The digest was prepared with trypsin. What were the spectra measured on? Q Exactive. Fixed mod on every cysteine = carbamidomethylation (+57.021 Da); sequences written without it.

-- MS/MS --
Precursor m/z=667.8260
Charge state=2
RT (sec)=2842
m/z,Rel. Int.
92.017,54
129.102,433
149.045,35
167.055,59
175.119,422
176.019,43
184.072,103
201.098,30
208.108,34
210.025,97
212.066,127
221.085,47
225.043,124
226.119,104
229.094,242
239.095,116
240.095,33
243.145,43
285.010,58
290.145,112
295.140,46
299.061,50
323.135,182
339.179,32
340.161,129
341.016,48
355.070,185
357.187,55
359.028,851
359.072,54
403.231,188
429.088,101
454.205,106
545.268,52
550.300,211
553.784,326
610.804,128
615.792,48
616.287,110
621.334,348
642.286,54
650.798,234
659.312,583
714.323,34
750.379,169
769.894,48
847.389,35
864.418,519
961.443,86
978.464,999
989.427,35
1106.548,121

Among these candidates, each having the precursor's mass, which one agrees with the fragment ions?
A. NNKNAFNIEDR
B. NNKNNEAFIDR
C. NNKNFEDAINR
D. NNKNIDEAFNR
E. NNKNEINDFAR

Result: B, NNKNNEAFIDR.

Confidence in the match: almost certain, 99%
Marked peaks: y1 175.119, a2 201.098, b2-NH3 212.066, b2 229.094, internal NK 243.145, y2 290.145, b3-H2O 339.179, b3-NH3 340.161, b3 357.187, y3 403.231, b4-NH3 454.205, y9-NH3^2 545.268, y4 550.300, y9^2 553.784, y10^2 610.804, y5 621.334, precursor-NH3^2 659.312, b6 714.323, y6 750.379, y7-NH3 847.389, y7 864.418, y8-NH3 961.443, y8 978.464, y9 1106.548